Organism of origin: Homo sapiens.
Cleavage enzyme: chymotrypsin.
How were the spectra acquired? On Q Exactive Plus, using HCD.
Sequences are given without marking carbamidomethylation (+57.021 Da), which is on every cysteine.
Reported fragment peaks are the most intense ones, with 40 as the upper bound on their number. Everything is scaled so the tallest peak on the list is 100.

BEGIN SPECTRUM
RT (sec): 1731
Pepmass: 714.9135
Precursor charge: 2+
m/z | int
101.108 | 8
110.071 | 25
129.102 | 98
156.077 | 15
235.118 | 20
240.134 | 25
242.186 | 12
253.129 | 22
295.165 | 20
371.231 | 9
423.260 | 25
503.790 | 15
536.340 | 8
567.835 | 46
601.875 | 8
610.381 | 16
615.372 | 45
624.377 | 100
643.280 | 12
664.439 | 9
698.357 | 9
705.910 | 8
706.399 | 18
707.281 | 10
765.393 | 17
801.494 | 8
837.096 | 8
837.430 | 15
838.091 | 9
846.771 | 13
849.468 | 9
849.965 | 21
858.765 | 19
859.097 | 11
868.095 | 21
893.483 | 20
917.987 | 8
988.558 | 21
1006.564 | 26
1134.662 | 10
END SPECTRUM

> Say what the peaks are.
* 295.165 = y2
* 423.260 = y3
* 536.340 = y4
* 664.439 = y5
* 801.494 = y6
* 371.231 = b3
* 765.393 = b6
* 893.483 = b7
* 1006.564 = b8
* 503.790 = b8++
* 1134.662 = b9
* 567.835 = b9++
* 624.377 = b10++
* 240.134 = b2-H2O
* 988.558 = b8-H2O
* 615.372 = b10-H2O++
* 101.108 = a1
* 705.910 = p-H2O++
* 706.399 = p-NH3++
* 242.186 = int KI
* 110.071 = imm. H

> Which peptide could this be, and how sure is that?
KEIQEHKIKIY, firm, 99%

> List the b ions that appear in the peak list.
b3, b6, b7, b8, b9 and b10.

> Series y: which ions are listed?
y2, y3, y4, y5 and y6.

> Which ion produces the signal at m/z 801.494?
At m/z 801.494 the ion is y6, which denotes the last 6 residues (HKIKIY), charge 1+.